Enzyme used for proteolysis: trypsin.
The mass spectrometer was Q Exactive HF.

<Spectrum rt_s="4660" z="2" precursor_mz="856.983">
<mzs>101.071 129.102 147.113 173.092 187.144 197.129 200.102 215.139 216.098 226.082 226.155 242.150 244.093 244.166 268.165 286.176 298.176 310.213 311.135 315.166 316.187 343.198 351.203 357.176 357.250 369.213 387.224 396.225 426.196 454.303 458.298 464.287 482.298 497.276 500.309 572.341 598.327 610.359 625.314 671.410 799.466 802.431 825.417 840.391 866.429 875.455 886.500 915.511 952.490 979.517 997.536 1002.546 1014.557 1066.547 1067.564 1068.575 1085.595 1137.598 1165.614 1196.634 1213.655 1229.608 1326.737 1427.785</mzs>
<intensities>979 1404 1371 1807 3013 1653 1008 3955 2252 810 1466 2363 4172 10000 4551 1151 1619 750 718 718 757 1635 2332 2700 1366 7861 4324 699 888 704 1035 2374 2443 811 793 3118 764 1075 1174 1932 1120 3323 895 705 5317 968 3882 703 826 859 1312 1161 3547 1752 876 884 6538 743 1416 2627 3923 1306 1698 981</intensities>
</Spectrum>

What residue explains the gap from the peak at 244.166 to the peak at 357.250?
The distance between the peaks is 113.084, which fits the residue mass of leucine or isoleucine (L/I), 113.084.

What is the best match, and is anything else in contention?
1. ATITLQAQSQVNTLPK [near certain]

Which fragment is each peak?
imm Q: 101.07
y1-H2O: 129.10
y1: 147.11
b2: 173.09
int TI-CO: 187.14
int TI-H2O: 197.13
int QA: 200.10
int TI: 215.14
int QS: 216.10
y2-H2O: 226.16
int LQ: 242.15
y2: 244.17
b3-H2O: 268.17
b3: 286.18
int TIT-H2O: 298.18
int SQV: 315.17
int TIT: 316.19
int TLQ: 343.20
y3: 357.25
b4-H2O: 369.21
b4: 387.22
y4: 458.30
b5-H2O: 482.30
b5: 500.31
y5: 572.34
y11-H2O²⁺: 598.33
b6-H2O: 610.36
y6: 671.41
y7: 799.47
y8: 886.50
y9-NH3: 997.54
y9: 1014.56
y10-NH3: 1068.58
y10: 1085.60
y11-NH3: 1196.63
y11: 1213.66
y12: 1326.74
y13: 1427.79
Probably mixed in: NELQYSLPSSTM[Oxidation]VTK, 2+, precursor 857.42. Ions: b2 244.09, b3 357.18, y8 866.43, y9 979.52, y10 1066.55, y11 1229.61